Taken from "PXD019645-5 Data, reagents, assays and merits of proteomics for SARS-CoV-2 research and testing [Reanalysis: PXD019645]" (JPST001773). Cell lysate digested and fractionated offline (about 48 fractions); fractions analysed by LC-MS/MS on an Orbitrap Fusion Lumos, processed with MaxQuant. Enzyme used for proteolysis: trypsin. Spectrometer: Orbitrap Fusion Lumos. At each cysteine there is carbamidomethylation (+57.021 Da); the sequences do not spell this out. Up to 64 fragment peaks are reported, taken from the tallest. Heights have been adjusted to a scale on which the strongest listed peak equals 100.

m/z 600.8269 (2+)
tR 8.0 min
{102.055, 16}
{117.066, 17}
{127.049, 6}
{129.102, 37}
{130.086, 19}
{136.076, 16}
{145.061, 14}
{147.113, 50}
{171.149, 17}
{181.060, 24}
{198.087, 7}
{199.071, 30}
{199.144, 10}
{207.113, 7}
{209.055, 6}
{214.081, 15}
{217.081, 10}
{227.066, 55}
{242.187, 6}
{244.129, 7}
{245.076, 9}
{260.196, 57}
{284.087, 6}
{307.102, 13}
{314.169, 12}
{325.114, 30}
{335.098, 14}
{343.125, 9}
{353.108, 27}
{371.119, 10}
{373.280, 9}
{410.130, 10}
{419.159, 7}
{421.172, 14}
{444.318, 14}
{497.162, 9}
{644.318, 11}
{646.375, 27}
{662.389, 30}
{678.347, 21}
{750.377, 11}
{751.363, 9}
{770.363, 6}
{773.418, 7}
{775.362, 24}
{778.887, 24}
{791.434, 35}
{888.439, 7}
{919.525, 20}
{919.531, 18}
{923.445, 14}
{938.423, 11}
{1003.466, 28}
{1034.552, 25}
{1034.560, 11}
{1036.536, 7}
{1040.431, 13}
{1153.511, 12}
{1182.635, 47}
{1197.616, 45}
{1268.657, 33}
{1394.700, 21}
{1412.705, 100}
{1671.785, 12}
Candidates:
- QPETVSVAELK, 0.90
Modified residues: none | Elemental formula: C52H89N13O19 | Matched intensity: 19% | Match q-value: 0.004
Ions assigned: imm. E at 102.06 | y1-18 at 129.10 | y1-17 at 130.09 | y1 at 147.11 | y2-18 at 242.19 | y2 at 260.20 | y6 at 646.38 | b9-18 at 923.45 | b10-18 at 1036.54